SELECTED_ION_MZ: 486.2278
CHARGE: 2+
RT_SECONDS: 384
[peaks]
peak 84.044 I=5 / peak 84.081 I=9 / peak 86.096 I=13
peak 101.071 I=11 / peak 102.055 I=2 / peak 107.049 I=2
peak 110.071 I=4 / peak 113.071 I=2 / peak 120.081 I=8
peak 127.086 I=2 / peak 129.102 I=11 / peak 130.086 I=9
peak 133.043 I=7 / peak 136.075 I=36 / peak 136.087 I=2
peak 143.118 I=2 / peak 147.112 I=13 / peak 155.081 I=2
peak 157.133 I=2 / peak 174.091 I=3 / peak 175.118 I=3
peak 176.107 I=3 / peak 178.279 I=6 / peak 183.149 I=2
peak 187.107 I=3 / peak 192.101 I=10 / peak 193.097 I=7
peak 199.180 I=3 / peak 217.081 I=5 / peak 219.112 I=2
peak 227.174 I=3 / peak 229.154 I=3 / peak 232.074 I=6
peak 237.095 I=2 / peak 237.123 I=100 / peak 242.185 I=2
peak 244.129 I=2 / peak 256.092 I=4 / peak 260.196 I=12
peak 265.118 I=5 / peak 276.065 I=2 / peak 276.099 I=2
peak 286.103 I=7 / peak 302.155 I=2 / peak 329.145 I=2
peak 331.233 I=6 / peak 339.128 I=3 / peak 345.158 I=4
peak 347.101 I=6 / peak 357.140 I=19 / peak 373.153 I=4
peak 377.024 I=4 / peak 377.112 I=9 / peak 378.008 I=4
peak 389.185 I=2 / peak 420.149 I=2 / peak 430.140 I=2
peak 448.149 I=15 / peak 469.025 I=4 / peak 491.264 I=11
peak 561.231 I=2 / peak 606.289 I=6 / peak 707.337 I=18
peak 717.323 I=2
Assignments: 84.081 [immonium K-NH3]; 86.096 [immonium L/I]; 129.102 [y1-H2O]; 130.086 [y1-NH3]; 133.043 [immonium C(cam)]; 136.075 [immonium Y]; 147.112 [y1]; 217.081 [internal TD]; 232.074 [internal C[Carbamidomethyl]A]; 237.123 [a2]; 242.185 [y2-H2O]; 260.196 [y2]; 265.118 [b2]; 276.065 [internal DC[Carbamidomethyl]]; 331.233 [y3]; 345.158 [internal C[Carbamidomethyl]AI]; 347.101 [internal DC[Carbamidomethyl]A]; 377.112 [internal TDC[Carbamidomethyl]]; 448.149 [internal TDC[Carbamidomethyl]A]; 491.264 [y4]; 606.289 [y5]; 707.337 [y6]
Candidate: TYTDC[Carbamidomethyl]AIK (confidence 99%)
Monoisotopic mass: 970.4430 Da | Intensity explained: 65% | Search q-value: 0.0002 | Protein match: Collagen alpha-1(VI) chain (COL6A1, P12109) | Location: 127-134 | Precursor neutral mass: 970.441 Da | Stretches of unproven order: T1-Y2

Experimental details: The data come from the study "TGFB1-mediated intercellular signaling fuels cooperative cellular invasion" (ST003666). This one is from Homo sapiens. The study asks how leader and follower cell subpopulations, isolated from a collectively invading cancer cell population by image-guided selection (SaGA), communicate during cooperative invasion. Conditioned media from the two subpopulations were compared by label-free proteomics to define differences in their secreted proteins. Conditions of this sample: material: conditioned medium; strain: follower subpopulation. Proteins were subjected to digestion with trypsin. Acquired on Thermo Orbitrap Fusion Lumos Tribrid with HCD.